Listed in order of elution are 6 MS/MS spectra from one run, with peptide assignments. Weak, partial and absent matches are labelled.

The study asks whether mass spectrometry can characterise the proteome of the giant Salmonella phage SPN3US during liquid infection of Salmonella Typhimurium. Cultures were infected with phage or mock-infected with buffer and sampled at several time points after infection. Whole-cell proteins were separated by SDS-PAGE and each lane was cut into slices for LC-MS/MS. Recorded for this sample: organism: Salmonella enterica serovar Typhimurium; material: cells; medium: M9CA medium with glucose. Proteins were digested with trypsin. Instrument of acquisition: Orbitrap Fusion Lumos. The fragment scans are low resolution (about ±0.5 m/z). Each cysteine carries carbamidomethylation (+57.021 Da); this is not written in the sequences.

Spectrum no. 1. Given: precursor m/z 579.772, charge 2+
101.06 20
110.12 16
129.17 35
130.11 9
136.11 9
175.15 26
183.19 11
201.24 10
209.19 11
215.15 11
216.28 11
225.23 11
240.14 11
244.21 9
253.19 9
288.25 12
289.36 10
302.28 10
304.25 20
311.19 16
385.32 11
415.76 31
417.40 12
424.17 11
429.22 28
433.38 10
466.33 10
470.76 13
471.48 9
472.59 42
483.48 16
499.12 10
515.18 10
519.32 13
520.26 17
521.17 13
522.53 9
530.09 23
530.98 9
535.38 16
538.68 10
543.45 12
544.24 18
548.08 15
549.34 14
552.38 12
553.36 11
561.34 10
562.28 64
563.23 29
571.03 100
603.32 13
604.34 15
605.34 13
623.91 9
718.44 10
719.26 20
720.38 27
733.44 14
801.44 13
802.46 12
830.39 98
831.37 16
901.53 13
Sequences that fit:
1. LSQPGGAEDQ[+0.9840]R (0.99)
Backbone bonds with an ion: 6 of 10; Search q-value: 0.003; Stretches of unproven order: L1-S2, G6-D9
Peak identities:
101.06 20 none
110.12 16 none
129.17 35 none
130.11 9 none
136.11 9 none
175.15 26 y1
183.19 11 b2-H2O
201.24 10 b2
209.19 11 none
215.15 11 none
216.28 11 none
225.23 11 none
240.14 11 none
244.21 9 none
253.19 9 none
288.25 12 none
289.36 10 none
302.28 10 none
304.25 20 y2
311.19 16 b3-H2O
385.32 11 none
415.76 31 y8²⁺
417.40 12 none
424.17 11 none
429.22 28 none
433.38 10 none
466.33 10 b5-NH3
470.76 13 none
471.48 9 none
472.59 42 none
483.48 16 b5
499.12 10 none
515.18 10 none
519.32 13 none
520.26 17 none
521.17 13 none
522.53 9 none
530.09 23 none
530.98 9 none
535.38 16 none
538.68 10 none
543.45 12 none
544.24 18 none
548.08 15 none
549.34 14 none
552.38 12 none
553.36 11 none
561.34 10 none
562.28 64 none
563.23 29 none
571.03 100 p-H2O²⁺
603.32 13 none
604.34 15 none
605.34 13 none
623.91 9 none
718.44 10 none
719.26 20 none
720.38 27 none
733.44 14 y7
801.44 13 none
802.46 12 none
830.39 98 y8
831.37 16 y8 iso1
901.53 13 none

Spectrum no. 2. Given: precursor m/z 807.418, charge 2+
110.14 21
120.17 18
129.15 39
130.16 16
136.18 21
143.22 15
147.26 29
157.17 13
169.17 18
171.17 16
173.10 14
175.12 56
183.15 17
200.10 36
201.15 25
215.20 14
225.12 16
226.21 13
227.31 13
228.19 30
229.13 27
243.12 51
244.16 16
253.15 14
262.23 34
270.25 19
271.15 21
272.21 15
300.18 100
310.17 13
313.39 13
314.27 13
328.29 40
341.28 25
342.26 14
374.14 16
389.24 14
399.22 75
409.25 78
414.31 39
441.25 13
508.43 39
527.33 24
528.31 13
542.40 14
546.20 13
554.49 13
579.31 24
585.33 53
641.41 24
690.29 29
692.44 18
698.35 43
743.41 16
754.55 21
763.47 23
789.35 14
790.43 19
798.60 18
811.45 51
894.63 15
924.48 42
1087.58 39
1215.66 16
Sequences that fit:
1. [+42.0106]-DIGAQYIIIGHSER (0.60)
Peak identities:
110.14 21 immonium H
120.17 18 none
129.15 39 none
130.16 16 none
136.18 21 immonium Y
143.22 15 none
147.26 29 none
157.17 13 y1-H2O
169.17 18 none
171.17 16 none
173.10 14 none
175.12 56 y1
183.15 17 none
200.10 36 none
201.15 25 none
215.20 14 none
225.12 16 none
226.21 13 none
227.31 13 none
228.19 30 none
229.13 27 none
243.12 51 a2
244.16 16 none
253.15 14 b2-H2O
262.23 34 none
270.25 19 none
271.15 21 b2
272.21 15 none
300.18 100 a3
310.17 13 b3-H2O
313.39 13 none
314.27 13 none
328.29 40 b3
341.28 25 none
342.26 14 none
374.14 16 y3-NH3
389.24 14 none
399.22 75 b4
409.25 78 none
414.31 39 none
441.25 13 none
508.43 39 none
527.33 24 b5
528.31 13 y4
542.40 14 none
546.20 13 none
554.49 13 none
579.31 24 none
585.33 53 y5
641.41 24 none
690.29 29 b6
692.44 18 none
698.35 43 y6
743.41 16 none
754.55 21 none
763.47 23 none
789.35 14 none
790.43 19 none
798.60 18 p-H2O²⁺
811.45 51 y7
894.63 15 none
924.48 42 y8
1087.58 39 y9
1215.66 16 y10

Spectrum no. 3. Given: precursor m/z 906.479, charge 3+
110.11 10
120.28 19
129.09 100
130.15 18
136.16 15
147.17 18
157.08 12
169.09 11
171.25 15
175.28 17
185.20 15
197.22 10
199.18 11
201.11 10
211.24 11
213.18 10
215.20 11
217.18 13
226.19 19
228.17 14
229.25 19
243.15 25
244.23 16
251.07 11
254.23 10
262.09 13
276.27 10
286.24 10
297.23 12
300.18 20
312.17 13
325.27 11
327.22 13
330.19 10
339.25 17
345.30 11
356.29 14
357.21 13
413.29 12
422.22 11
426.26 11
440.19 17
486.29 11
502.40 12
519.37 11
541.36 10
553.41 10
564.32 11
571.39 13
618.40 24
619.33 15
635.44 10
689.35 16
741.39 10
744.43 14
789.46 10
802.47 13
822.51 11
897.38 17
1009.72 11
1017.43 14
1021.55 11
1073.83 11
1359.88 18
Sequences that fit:
1. AGIDTIIASGSKPGVIGDVM[+15.9949]EGISVGTR isolated at M+1 (0.85)
Backbone bonds with an ion: 8 of 27; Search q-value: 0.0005; Stretches of unproven order: A1-G2, I3-I6, A8-I16, G17-E21, G22-I23, S24-G26
Peak identities:
110.11 10 none
120.28 19 none
129.09 100 b2
130.15 18 none
136.16 15 none
147.17 18 none
157.08 12 y1-H2O
169.09 11 none
171.25 15 none
175.28 17 y1
185.20 15 none
197.22 10 none
199.18 11 none
201.11 10 none
211.24 11 none
213.18 10 none
215.20 11 none
217.18 13 none
226.19 19 none
228.17 14 none
229.25 19 none
243.15 25 none
244.23 16 none
251.07 11 none
254.23 10 none
262.09 13 none
276.27 10 y2
286.24 10 none
297.23 12 none
300.18 20 none
312.17 13 none
325.27 11 none
327.22 13 none
330.19 10 none
339.25 17 b4-H2O
345.30 11 y7²⁺
356.29 14 none
357.21 13 none
413.29 12 none
422.22 11 none
426.26 11 none
440.19 17 b5-H2O
486.29 11 none
502.40 12 none
519.37 11 y5
541.36 10 none
553.41 10 b6-H2O
564.32 11 none
571.39 13 b6
618.40 24 none
619.33 15 none
635.44 10 none
689.35 16 y7
741.39 10 b16²⁺
744.43 14 none
789.46 10 none
802.47 13 none
822.51 11 none
897.38 17 none
1009.72 11 none
1017.43 14 y21²⁺
1021.55 11 none
1073.83 11 y22²⁺
1359.88 18 none

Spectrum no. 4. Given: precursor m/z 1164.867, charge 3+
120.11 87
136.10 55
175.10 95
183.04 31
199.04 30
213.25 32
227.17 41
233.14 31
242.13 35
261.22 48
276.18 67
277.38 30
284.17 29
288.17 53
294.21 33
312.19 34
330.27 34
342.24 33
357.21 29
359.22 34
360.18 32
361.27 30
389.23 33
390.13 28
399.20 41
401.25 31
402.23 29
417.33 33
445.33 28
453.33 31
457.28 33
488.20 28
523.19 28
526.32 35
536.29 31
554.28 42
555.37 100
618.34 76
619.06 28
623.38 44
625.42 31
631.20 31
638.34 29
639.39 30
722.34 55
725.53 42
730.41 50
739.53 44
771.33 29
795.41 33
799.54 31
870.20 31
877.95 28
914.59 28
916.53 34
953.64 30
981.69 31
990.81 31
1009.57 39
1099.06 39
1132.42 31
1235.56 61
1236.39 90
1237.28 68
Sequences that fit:
1. M[+15.9949]HAATSDALEDDGFLFQLYLPEGDDVSVFDR isolated at M+3 (0.90)
Backbone bonds with an ion: 10 of 30; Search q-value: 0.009; Stretches of unproven order: M1-D7, E10-F14, L15-L20, P21-E22, G23-D25, V28-D30
Peak identities:
120.11 87 immonium F
136.10 55 immonium Y
175.10 95 y1
183.04 31 none
199.04 30 none
213.25 32 none
227.17 41 none
233.14 31 none
242.13 35 none
261.22 48 none
276.18 67 none
277.38 30 none
284.17 29 none
288.17 53 none
294.21 33 none
312.19 34 none
330.27 34 none
342.24 33 none
357.21 29 none
359.22 34 none
360.18 32 none
361.27 30 none
389.23 33 none
390.13 28 none
399.20 41 none
401.25 31 b8²⁺
402.23 29 none
417.33 33 none
445.33 28 none
453.33 31 none
457.28 33 none
488.20 28 none
523.19 28 none
526.32 35 none
536.29 31 y4
554.28 42 none
555.37 100 none
618.34 76 none
619.06 28 none
623.38 44 y5
625.42 31 none
631.20 31 none
638.34 29 none
639.39 30 none
722.34 55 y6
725.53 42 none
730.41 50 b7
739.53 44 b14²⁺
771.33 29 none
795.41 33 none
799.54 31 none
870.20 31 none
877.95 28 none
914.59 28 b9
916.53 34 none
953.64 30 none
981.69 31 none
990.81 31 none
1009.57 39 y9
1099.06 39 none
1132.42 31 none
1235.56 61 y11
1236.39 90 none
1237.28 68 none

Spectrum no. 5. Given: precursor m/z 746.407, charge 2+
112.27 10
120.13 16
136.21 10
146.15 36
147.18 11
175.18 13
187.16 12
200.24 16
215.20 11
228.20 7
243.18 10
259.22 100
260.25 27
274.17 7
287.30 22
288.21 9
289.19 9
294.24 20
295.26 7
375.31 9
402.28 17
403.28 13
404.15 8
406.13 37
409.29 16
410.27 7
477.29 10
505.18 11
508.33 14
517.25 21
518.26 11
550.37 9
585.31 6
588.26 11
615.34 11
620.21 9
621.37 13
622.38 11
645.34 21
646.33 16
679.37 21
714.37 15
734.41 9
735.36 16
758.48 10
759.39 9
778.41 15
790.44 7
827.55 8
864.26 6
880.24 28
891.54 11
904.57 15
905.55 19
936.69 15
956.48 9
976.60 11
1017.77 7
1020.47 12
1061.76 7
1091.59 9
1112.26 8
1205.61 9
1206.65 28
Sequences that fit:
1. [+26.0157]-LFDDAGLILVDFK (0.90)
Backbone bonds with an ion: 11 of 12; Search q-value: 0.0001; Stretches of unproven order: L1-F2
Peak identities:
112.27 10 a1
120.13 16 immonium F
136.21 10 none
146.15 36 none
147.18 11 y1
175.18 13 none
187.16 12 none
200.24 16 none
215.20 11 none
228.20 7 none
243.18 10 none
259.22 100 a2
260.25 27 none
274.17 7 none
287.30 22 b2
288.21 9 none
289.19 9 none
294.24 20 y2
295.26 7 none
375.31 9 none
402.28 17 b3
403.28 13 none
404.15 8 none
406.13 37 none
409.29 16 y3
410.27 7 none
477.29 10 none
505.18 11 none
508.33 14 y4
517.25 21 b4
518.26 11 none
550.37 9 none
585.31 6 none
588.26 11 b5
615.34 11 none
620.21 9 none
621.37 13 y5
622.38 11 none
645.34 21 b6
646.33 16 none
679.37 21 none
714.37 15 none
734.41 9 y6
735.36 16 none
758.48 10 b7
759.39 9 none
778.41 15 none
790.44 7 none
827.55 8 none
864.26 6 none
880.24 28 none
891.54 11 none
904.57 15 y8
905.55 19 none
936.69 15 none
956.48 9 none
976.60 11 none
1017.77 7 none
1020.47 12 none
1061.76 7 none
1091.59 9 none
1112.26 8 none
1205.61 9 y11
1206.65 28 none

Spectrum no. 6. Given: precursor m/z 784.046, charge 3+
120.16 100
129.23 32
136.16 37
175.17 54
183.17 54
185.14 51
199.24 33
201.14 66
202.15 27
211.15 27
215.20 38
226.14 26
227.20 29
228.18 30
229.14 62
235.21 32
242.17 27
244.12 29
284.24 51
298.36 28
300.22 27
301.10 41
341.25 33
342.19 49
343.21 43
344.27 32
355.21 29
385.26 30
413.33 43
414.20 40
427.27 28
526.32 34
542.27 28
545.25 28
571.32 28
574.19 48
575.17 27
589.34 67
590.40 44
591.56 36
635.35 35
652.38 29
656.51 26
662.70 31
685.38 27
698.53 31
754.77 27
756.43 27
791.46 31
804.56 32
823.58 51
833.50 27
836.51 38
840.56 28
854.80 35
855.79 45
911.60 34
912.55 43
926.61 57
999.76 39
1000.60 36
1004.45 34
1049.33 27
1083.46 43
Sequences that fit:
1. YHPDVDLNEVM[+15.9949]ALSAWMTIK isolated at M+1 (0.55)
Peak identities:
120.16 100 none
129.23 32 none
136.16 37 immonium Y
175.17 54 none
183.17 54 none
185.14 51 none
199.24 33 none
201.14 66 none
202.15 27 none
211.15 27 none
215.20 38 none
226.14 26 none
227.20 29 none
228.18 30 none
229.14 62 none
235.21 32 none
242.17 27 y2-H2O
244.12 29 none
284.24 51 none
298.36 28 none
300.22 27 none
301.10 41 b2
341.25 33 none
342.19 49 none
343.21 43 none
344.27 32 none
355.21 29 none
385.26 30 none
413.33 43 none
414.20 40 none
427.27 28 none
526.32 34 none
542.27 28 b9²⁺
545.25 28 none
571.32 28 none
574.19 48 none
575.17 27 none
589.34 67 none
590.40 44 none
591.56 36 none
635.35 35 none
652.38 29 none
656.51 26 b11-H2O²⁺
662.70 31 none
685.38 27 none
698.53 31 y12²⁺
754.77 27 none
756.43 27 none
791.46 31 none
804.56 32 none
823.58 51 none
833.50 27 none
836.51 38 y7 or b15²⁺
840.56 28 b7
854.80 35 none
855.79 45 none
911.60 34 none
912.55 43 none
926.61 57 none
999.76 39 none
1000.60 36 none
1004.45 34 none
1049.33 27 none
1083.46 43 b9